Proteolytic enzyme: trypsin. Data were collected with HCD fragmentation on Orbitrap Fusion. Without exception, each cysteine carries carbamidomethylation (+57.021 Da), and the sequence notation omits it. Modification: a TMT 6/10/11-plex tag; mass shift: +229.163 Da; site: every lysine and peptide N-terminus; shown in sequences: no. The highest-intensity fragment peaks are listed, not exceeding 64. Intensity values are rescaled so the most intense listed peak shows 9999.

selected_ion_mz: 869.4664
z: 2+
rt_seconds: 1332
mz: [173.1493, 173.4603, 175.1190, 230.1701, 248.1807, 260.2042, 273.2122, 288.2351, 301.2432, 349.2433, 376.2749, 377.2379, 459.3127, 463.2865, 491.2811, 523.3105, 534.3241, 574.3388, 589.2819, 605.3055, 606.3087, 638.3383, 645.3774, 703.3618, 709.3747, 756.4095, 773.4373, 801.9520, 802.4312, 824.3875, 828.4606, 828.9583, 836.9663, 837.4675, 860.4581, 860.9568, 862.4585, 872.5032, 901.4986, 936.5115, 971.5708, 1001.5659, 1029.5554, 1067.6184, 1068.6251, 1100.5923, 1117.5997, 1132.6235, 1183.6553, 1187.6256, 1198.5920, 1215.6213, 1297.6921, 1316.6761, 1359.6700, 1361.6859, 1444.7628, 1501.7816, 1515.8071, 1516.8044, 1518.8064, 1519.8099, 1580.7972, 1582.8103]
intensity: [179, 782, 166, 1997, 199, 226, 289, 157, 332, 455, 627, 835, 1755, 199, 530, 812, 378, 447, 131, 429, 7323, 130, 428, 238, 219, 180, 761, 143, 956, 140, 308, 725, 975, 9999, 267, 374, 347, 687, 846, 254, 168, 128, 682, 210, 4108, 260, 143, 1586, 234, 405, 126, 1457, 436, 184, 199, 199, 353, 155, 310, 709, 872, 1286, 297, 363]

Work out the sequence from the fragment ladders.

Precursor at m/z 869.4664 and 2+, hence neutral mass 1736.918 Da.

y ladder from the C-terminus, baseline water + proton = 19.018:
y1 376.2749: +357.2571 = K(+229.16)
y2 523.3105: +147.0356 = M(+15.99)
y3 638.3383: +115.0278 = D
y4 709.3747: +71.0364 = A
y ion 1132.6235: +423.2488 = an unread stretch
y ion 1361.6859: +229.0624 = perhaps D + N (order unknown)
What is left from the last y ion to MH+: 376.24 = F with the terminal +229.16

In the b series, reading runs from the N-terminus and begins at a proton (1.007):
b1 377.2379: +376.2306 = F with the terminal +229.16
b2 491.2811: +114.0432 = N
b3 606.3087: +115.0276 = D
b4 703.3618: +97.0531 = P
b5 802.4312: +99.0694 = V
b6 901.4986: +99.0674 = V
b7 1029.5554: +128.0568 = Q
b8 1100.5923: +71.0369 = A
b9 1215.6213: +115.0290 = D
Remaining mass between the last b ion and MH+ - H2O: 504.29 = perhaps K(+229.16) + M(+15.99) (order unknown)

The peptide matched here is FNDPVVQADM(+15.99)K; its mass is calculated as 1736.917 Da.

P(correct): 0.99
Peak identities: 230.17 (tag ion); 349.24 (a1); 376.27 (y1); 377.24 (b1); 459.31 (y2-CH4SO); 463.29 (a2); 491.28 (b2); 523.31 (y2); 574.34 (y3-CH4SO); 589.28 (b3-NH3); 606.31 (b3); 638.34 (y3); 645.38 (y4-CH4SO); 703.36 (b4); 709.37 (y4); 773.44 (y5-CH4SO); 802.43 (b5); 837.47 (p-CH4SO^2+); 860.46 (p-H2O^2+); 860.96 (p-NH3^2+); 872.50 (y6-CH4SO); 901.50 (b6); 971.57 (y7-CH4SO); 1001.57 (a7); 1029.56 (b7); 1068.63 (y8-CH4SO); 1100.59 (b8); 1132.62 (y8); 1183.66 (y9-CH4SO); 1187.63 (a9); 1198.59 (b9-NH3); 1215.62 (b9); 1297.69 (y10-CH4SO); 1361.69 (y10)